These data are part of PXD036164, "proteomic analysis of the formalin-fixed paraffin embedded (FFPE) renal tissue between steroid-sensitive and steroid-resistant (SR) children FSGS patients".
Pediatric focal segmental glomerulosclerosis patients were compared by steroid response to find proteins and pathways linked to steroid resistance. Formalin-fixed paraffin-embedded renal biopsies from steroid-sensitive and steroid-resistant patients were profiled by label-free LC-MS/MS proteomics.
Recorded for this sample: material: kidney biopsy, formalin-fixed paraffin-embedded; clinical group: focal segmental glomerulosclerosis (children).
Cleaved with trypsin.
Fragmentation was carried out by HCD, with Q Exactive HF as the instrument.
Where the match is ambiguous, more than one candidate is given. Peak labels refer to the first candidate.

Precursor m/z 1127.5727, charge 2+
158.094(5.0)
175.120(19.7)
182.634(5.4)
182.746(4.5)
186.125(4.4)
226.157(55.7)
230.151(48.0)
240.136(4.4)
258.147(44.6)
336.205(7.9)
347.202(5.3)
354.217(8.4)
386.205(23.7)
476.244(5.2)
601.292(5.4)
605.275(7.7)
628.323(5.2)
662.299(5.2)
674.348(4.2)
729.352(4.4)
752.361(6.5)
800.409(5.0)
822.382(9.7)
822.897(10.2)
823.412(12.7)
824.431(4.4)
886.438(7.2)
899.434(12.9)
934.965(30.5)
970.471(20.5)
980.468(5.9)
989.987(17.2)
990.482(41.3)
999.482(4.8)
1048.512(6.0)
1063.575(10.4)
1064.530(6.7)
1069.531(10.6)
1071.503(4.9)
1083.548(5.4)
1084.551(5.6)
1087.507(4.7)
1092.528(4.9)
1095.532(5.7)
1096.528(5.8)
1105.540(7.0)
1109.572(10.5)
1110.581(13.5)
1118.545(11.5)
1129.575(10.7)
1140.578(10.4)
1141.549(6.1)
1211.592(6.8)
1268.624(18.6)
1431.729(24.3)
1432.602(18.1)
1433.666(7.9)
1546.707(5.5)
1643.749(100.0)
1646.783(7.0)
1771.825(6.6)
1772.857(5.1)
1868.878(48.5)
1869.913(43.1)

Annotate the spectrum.
y1-NH3: 158.094
y1: 175.120
PK internal: 226.157
a2: 230.151
b2-H2O: 240.136
b2: 258.147
y3: 347.202
QPK internal: 354.217
b3: 386.205
y4: 476.244
y6: 752.361
y15++: 822.382
y16++: 886.438
y7: 899.434
y17++: 934.965
y8: 970.471
y18-H2O++: 989.987
y18-NH3++: 990.482
y19++: 1048.512
y9: 1069.531
b10-H2O: 1096.528
prec-H2O++: 1118.545
y10: 1140.578
y11: 1211.592
y12: 1268.624
y14: 1546.707
y15: 1643.749

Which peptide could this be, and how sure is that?
* [Carbamidomethyl]-TVQPKPDYGAAVAFFEETAR: 0.85
* another sequence or form: 0.15